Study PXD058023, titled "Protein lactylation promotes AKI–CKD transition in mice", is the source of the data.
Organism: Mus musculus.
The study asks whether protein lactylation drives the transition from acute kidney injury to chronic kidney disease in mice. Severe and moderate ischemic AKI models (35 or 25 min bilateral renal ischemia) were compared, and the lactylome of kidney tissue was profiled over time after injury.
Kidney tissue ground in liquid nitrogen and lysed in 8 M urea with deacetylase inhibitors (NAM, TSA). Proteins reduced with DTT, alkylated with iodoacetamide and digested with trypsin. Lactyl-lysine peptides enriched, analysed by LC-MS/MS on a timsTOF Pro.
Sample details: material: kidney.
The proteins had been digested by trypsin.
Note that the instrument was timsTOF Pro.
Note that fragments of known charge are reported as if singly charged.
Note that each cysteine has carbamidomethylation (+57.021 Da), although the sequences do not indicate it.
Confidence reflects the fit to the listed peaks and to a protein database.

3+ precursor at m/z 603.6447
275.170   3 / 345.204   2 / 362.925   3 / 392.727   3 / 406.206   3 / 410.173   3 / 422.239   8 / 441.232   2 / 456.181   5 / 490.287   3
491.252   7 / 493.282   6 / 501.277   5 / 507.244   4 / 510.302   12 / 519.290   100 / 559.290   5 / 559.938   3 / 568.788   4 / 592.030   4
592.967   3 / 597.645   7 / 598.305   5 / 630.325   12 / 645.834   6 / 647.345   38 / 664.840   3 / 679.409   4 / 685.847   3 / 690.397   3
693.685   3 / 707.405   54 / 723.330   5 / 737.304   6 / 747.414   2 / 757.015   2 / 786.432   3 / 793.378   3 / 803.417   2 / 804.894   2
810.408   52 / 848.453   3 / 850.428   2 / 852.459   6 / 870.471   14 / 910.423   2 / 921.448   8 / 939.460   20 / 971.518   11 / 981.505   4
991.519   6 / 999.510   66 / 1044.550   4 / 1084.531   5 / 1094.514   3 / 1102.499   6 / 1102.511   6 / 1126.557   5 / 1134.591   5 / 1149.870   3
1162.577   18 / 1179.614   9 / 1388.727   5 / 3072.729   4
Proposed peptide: EHLLK(hib)YEYQPFAGK (prob. 0.90)
Molecular formula: C86H125N19O24
Mass error: -1.2 ppm
Explained intensity: 73%
Bonds covered: 8 of 13
Protein: WD repeat-containing protein 1 (Wdr1, O88342)
Order taken from the database: E1-L4, A12-K14
Identified fragments:
- y3, 275.170
- y4, 422.239
- y5, 519.290
- y6, 647.345
- y7, 810.408
- y8, 939.460
- y9, 1102.511
- b4, 493.282
- b5, 707.405
- b6, 870.471
- b7, 999.510
- b8, 1162.577
- y6-17, 630.325
- y7-17, 793.378
- y8-18, 921.448
- b5-18^2+, 345.204
- b6-18, 852.459
- b7-18, 981.505
- b7-18^2+, 491.252
- b10-17^2+, 685.847
- a5, 679.409
- a7, 971.518
- precursor-18^3+, 597.645
- int(K(hib)YE), 507.244